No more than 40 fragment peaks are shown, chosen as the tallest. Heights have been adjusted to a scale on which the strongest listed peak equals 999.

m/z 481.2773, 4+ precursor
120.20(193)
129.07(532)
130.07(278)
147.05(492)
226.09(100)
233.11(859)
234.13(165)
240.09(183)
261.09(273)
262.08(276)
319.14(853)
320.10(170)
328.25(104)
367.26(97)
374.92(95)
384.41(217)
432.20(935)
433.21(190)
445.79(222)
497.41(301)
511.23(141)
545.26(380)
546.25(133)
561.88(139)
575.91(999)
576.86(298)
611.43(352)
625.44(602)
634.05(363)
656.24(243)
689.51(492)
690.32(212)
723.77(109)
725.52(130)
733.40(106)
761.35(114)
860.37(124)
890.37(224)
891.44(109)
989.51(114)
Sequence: FIEKPRHIEVQILGDK (near certain, 99%)
PTMs: none
Formula: C88H144N24O24
Theoretical neutral mass: 1921.0785 Da
Precursor error: +0.8 ppm
Matched intensity: 66%
Bonds covered: 9 of 15
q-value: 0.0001
Neutral mass: 1921.080 Da
Residues whose order the peaks leave open: F1-I2, E3-I8
Fragment assignments:
120.20(193) n/a
129.07(532) y1-H2O
130.07(278) n/a
147.05(492) y1
226.09(100) n/a
233.11(859) a2
234.13(165) n/a
240.09(183) n/a
261.09(273) b2
262.08(276) y2
319.14(853) y3
320.10(170) n/a
328.25(104) n/a
367.26(97) n/a
374.92(95) n/a
384.41(217) b9+++ or y10+++
432.20(935) y4
433.21(190) y4 iso1
445.79(222) n/a
497.41(301) n/a
511.23(141) b8++
545.26(380) y5
546.25(133) y5 iso1
561.88(139) n/a
575.91(999) b9++
576.86(298) n/a
611.43(352) n/a
625.44(602) b10++
634.05(363) n/a
656.24(243) y6-NH3
689.51(492) b11++
690.32(212) n/a
723.77(109) n/a
725.52(130) n/a
733.40(106) n/a
761.35(114) n/a
860.37(124) n/a
890.37(224) b7-H2O
891.44(109) n/a
989.51(114) n/a

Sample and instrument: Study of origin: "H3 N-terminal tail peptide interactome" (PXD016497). The sample under study is from Xenopus laevis. Sample conditions: material: egg extract; extract: biotinylated H3.3 N-terminal tail peptide pull-down, streptavidin beads. The proteins had been digested by trypsin. Note that the data were acquired on Orbitrap Fusion with HCD fragmentation. Fragment tolerance: 0.5 m/z.